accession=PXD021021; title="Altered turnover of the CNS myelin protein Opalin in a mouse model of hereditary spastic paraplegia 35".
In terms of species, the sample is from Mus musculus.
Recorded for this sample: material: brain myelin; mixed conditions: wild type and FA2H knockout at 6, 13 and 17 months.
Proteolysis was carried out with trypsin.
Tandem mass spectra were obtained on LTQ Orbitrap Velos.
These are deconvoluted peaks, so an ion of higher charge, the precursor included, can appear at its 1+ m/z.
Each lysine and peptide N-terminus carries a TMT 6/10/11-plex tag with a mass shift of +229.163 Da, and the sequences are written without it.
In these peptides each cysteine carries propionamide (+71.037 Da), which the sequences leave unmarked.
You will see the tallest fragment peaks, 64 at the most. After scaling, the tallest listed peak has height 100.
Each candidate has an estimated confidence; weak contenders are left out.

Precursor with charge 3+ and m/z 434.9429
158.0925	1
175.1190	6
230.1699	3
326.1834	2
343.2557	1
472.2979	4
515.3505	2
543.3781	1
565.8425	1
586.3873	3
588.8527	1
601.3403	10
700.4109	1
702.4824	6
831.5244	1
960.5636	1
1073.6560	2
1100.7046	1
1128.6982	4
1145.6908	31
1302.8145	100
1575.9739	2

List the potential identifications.
LEEVAKR
Estimated confidence: 99%

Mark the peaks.
y1 = 175.1190; y4 = 702.4824; y5 = 831.5244; y6 = 960.5636; b1 = 343.2557; b2 = 472.2979; b3 = 601.3403; b4 = 700.4109; b6 = 1128.6982; y1-NH3 = 158.0925; y2-NH3 = 515.3505; y3-NH3 = 586.3873; a6 = 1100.7046; p = 1302.8145; cleaved tag = 230.1699